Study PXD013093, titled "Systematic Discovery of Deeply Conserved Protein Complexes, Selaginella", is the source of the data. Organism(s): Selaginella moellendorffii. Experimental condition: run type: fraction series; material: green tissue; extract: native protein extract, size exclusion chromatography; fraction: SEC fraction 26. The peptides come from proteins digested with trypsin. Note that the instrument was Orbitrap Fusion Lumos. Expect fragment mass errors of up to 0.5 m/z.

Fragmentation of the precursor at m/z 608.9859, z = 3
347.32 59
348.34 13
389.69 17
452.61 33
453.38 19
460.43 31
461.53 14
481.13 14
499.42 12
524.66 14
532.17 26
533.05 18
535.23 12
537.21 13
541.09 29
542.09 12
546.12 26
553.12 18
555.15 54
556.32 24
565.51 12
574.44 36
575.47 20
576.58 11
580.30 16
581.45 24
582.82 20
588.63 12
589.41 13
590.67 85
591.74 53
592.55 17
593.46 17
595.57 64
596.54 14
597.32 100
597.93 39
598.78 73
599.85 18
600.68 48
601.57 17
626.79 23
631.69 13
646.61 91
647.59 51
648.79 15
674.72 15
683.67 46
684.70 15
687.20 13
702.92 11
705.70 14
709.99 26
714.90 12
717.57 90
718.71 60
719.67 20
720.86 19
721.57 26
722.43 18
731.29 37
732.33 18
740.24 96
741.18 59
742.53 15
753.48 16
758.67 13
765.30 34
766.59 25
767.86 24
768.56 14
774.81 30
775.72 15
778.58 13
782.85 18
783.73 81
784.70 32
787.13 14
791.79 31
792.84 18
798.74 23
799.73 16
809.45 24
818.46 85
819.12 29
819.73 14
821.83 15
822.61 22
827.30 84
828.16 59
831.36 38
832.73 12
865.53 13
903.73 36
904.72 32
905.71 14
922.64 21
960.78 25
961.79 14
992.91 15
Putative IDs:
  TAATTQFGSGWAWLSLK	fairly confident
Mods: none | Chemical formula: C85H125N21O24 | Calculated monoisotopic mass: 1823.9206 Da | Intensity explained: 34% | Bonds covered: 12 of 16 | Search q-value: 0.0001 | Protein: Superoxide dismutase (SELMODRAFT_123324, D8SRR5) | Residues: 123-139 | Residues whose order the peaks leave open: T1-A2, T4-Q6, L16-K17
Fragment ions: y3 at 347.32, y4 at 460.43, y5 at 646.61, y6 at 717.57, y7 at 903.73, y8^2 at 481.13, y9^2 at 524.66, y10^2 at 553.12, y14^2 at 791.79, y15^2 at 827.30, b6 at 574.44, b7 at 721.57, b8 at 778.58, b9 at 865.53, b10 at 922.64, b11^2 at 555.15, b12^2 at 590.67, b13^2 at 683.67, b14^2 at 740.24, b15^2 at 783.73, y5 iso1 at 647.59